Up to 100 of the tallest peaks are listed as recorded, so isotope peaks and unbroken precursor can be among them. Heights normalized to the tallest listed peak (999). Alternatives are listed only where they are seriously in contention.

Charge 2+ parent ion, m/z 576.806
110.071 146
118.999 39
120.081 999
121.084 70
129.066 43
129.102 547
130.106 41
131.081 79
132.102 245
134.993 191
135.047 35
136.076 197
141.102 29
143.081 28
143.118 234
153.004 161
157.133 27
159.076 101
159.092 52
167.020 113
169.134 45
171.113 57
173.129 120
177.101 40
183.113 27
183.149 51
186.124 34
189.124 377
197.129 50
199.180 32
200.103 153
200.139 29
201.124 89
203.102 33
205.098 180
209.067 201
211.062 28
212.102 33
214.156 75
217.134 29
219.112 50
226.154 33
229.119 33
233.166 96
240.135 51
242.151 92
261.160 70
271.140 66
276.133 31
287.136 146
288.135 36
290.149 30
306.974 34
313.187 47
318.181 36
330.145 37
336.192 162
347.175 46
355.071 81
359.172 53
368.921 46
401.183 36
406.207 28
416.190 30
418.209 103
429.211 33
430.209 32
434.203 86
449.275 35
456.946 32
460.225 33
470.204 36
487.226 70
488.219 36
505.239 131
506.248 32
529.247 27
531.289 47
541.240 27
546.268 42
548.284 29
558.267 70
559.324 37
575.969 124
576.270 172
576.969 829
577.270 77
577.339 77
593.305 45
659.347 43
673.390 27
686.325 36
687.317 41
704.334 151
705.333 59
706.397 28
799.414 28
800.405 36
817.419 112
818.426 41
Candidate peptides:
- SAQFAAQIFGL (99%)
Molecular formula: C54H81N13O15
Monoisotopic mass: 1151.5975 Da
Bonds covered: 8 of 10
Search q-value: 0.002
Precursor neutral mass: 1151.597 Da
Stretches of unproven order: S1-A2, A6-Q7
Explained peaks: 120.081 is immonium F, 121.084 is immonium F isotope, 131.081 is a2, 132.102 is y1, 159.076 is b2, 171.113 is y2-H2O, 189.124 is y2, 271.140 is int AAQ, 287.136 is b3, 290.149 is int FAA, 313.187 is int AQI, 318.181 is y3-H2O, 336.192 is y3, 406.207 is a4, 416.190 is b4-H2O, 418.209 is int AQFA, 434.203 is b4, 449.275 is y4, 487.226 is b5-H2O, 488.219 is b5-NH3, 505.239 is b5, 558.267 is b6-H2O, 686.325 is b7-H2O, 704.334 is b7, 705.333 is b7 isotope, 799.414 is b8-H2O, 817.419 is b8, 818.426 is b8 isotope

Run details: Species listed for the study: Escherichia coli and Homo sapiens. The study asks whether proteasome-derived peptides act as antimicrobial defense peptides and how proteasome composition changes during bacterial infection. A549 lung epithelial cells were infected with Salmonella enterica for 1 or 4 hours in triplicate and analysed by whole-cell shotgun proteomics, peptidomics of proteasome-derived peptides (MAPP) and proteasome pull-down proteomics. A protease was not used on the sample before the peptides were measured. For these measurements the instrument was Orbitrap Exploris 480 and fragmentation was done by HCD.